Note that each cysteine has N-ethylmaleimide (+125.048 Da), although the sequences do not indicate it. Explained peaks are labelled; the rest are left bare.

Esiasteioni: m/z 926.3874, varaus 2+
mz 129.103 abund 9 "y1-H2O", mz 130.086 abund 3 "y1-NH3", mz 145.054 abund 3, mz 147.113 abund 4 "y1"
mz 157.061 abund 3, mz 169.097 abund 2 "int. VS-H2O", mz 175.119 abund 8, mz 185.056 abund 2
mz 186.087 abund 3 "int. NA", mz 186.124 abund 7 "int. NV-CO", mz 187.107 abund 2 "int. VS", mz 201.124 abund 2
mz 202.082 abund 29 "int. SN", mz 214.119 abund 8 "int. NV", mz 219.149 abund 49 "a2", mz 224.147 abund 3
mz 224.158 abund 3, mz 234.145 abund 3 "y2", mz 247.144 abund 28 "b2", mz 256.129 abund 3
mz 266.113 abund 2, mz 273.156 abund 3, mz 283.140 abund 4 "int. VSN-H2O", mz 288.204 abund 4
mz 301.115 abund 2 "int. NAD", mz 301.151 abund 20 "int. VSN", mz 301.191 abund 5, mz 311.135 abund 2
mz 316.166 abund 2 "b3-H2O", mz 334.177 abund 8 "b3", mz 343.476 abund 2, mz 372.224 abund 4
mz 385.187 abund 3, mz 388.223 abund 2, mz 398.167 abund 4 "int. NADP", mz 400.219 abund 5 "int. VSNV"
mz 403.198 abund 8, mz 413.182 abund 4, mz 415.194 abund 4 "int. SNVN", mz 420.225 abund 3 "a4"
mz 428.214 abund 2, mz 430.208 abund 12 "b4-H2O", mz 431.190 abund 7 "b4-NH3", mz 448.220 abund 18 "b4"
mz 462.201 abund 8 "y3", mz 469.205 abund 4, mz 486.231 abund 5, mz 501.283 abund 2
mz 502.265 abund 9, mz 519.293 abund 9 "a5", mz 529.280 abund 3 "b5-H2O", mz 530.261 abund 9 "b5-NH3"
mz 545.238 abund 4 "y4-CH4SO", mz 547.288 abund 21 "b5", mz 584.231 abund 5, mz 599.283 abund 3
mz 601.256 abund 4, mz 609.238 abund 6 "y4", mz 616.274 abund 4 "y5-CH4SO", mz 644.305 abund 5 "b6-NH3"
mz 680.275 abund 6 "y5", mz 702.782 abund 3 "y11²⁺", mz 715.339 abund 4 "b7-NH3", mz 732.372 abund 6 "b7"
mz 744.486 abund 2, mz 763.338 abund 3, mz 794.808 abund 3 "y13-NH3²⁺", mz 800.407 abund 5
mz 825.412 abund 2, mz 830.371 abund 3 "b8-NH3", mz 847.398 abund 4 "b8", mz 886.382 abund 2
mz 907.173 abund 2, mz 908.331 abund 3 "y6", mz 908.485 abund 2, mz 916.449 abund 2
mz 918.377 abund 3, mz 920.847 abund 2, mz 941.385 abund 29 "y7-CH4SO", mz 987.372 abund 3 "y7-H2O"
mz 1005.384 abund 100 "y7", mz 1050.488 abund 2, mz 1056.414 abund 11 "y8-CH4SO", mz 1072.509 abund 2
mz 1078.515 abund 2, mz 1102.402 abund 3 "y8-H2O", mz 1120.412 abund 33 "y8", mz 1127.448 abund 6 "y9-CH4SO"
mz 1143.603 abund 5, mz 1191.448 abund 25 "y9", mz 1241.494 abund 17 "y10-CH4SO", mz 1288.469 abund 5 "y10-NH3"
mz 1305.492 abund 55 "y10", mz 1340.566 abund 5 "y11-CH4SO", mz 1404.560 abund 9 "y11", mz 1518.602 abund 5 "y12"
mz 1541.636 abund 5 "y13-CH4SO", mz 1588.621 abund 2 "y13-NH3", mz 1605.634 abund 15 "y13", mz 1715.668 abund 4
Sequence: FVSNVNADPCAM(ox)CSK (0.99)
PTMs: oxidation on M12
Molecular formula: C77H118N20O27S3
Calculated monoisotopic mass: 1850.7637 Da
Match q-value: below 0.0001
Protein: Without children, isoform B (woc, A8JRE3)
Residues: 810-824
Order not fixed by the main ion series: F1-V2

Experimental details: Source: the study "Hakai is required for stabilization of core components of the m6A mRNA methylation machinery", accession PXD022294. Species sampled: Drosophila melanogaster. Recorded for this sample: strain: S2R+; material: cells; genotype: control knockdown (lacZ dsRNA). The digestion used trypsin. How were the spectra acquired? On Q Exactive Plus, using HCD.